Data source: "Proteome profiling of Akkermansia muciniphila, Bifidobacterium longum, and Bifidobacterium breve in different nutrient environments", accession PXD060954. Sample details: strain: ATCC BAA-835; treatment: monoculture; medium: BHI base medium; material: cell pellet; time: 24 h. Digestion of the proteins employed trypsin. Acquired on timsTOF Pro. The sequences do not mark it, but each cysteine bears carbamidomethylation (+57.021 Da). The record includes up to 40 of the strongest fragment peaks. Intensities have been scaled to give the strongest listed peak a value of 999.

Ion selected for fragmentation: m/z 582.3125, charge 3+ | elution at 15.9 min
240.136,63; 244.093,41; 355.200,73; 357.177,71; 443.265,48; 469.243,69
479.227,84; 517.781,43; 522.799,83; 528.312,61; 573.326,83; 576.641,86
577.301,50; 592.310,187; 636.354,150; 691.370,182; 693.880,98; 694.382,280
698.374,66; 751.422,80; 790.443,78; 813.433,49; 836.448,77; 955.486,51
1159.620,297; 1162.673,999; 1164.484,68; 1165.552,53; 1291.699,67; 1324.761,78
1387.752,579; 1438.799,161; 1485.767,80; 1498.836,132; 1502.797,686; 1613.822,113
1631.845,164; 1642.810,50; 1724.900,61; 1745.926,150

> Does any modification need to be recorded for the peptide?
Modified: yes (oxidation on M12).

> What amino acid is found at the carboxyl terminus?
That is lysine (K).

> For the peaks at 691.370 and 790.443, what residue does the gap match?
Taking the difference yields 99.073, in agreement with valine (V), residue mass 99.068.

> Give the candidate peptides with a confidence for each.
LENPEKPFVVIM[+15.9949]GGAK
How sure: very strong

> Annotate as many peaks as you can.
244.093 (int EN); 357.177 (b(3)); 443.265 (int PFVV); 469.243 (b(8)-18^2); 479.227 (y(5)); 517.781 (y(10)^2); 528.312 (y(6)-64); 573.326 (y(11)-17^2); 576.641 (precursor-17^3); 592.310 (y(6)); 691.370 (y(7)); 698.374 (b(12)-18^2); 790.443 (y(8)); 955.486 (b(8)); 1162.673 (y(11)); 1291.699 (y(12)); 1324.761 (y(13)-64); 1438.799 (y(14)-64); 1485.767 (y(14)-17); 1502.797 (y(14)); 1613.822 (y(15)-18); 1631.845 (y(15))